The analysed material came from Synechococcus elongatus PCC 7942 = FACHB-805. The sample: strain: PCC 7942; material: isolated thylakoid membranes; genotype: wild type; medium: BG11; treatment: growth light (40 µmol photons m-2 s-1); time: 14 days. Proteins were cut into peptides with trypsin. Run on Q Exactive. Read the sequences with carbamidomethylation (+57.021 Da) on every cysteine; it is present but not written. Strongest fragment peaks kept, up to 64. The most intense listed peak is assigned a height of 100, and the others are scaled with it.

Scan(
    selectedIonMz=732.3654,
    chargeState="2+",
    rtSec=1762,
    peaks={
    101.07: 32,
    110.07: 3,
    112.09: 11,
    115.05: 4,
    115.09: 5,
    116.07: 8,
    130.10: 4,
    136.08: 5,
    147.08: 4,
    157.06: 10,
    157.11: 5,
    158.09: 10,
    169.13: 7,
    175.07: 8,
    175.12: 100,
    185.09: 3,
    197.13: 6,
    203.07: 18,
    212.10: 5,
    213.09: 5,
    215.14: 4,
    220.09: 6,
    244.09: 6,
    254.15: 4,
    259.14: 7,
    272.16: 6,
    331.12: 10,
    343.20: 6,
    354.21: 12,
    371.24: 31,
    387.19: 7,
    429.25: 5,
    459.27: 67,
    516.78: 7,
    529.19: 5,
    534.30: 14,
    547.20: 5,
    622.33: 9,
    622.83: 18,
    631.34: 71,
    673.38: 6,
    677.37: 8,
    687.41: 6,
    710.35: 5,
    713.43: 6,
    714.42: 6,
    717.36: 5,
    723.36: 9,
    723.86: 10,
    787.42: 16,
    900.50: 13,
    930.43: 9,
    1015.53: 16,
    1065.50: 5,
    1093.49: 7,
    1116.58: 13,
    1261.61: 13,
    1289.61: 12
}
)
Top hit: SDQTDLNRYPVR [99%]
Modifications: none
Cleavages seen: 7 of 11
Protein match: Phycocyanin linker protein 9K (Synpcc7942_1051, Q31PD8)
Location: 30-41
Species: Synechococcus elongatus
Marked peaks:
y1	175.12
y10^2	631.34
y7^2	459.27
imm. Q	101.07
y3	371.24
y10-NH3^2	622.83
b2	203.07
y8-NH3	1015.53
y6-NH3	787.42
y4	534.30
a11	1261.61
y9-NH3	1116.58
y7-NH3	900.50
b11	1289.61
y3-NH3	354.21
imm. R-NH3	112.09
b3	331.12
y1-NH3	158.09
precursor-NH3^2	723.86
precursor-H2O^2	723.36
y10-H2O^2	622.33
b8	930.43
a2	175.07
b9	1093.49
y8^2	516.78
int. PV-CO	169.13
y5-NH3	673.38
int. PV	197.13
int. DQ	244.09
b5-H2O	529.19
imm. Y	136.08
a9	1065.50
b5	547.20
y1-H2O	157.11